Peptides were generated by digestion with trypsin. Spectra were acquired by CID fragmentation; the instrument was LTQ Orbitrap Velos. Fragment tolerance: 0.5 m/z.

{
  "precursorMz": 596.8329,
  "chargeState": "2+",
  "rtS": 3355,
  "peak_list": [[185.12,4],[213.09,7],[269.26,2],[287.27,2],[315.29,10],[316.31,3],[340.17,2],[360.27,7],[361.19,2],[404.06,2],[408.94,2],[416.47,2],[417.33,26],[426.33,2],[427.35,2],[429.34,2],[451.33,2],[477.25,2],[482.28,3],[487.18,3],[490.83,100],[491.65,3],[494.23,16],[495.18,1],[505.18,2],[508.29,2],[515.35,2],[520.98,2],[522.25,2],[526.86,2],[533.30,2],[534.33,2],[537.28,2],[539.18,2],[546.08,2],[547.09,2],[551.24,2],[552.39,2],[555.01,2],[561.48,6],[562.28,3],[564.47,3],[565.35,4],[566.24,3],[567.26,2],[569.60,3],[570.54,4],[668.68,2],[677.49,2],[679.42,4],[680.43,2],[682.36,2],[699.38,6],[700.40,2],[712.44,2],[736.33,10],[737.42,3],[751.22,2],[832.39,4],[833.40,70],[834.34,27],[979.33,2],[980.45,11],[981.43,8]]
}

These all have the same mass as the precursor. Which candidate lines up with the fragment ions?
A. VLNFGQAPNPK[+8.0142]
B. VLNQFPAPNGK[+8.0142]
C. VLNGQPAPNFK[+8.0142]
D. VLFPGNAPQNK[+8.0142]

Candidate D. b and y ions matched to peaks: 6 for A, 7 for B, 6 for C and 14 for D.

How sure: high
Peak labels: 185.12 a2 | 213.09 b2 | 360.27 b3 | 361.19 b3 M+1 | 417.33 y8++ | 490.83 y9++ | 494.23 y4 | 495.18 y4 M+1 | 565.35 y5 | 679.42 y6 | 680.43 y6 M+1 | 699.38 b7 | 700.40 b7 M+1 | 736.33 y7 | 737.42 y7 M+1 | 833.40 y8 | 834.34 y8 M+1 | 980.45 y9 | 981.43 y9 M+1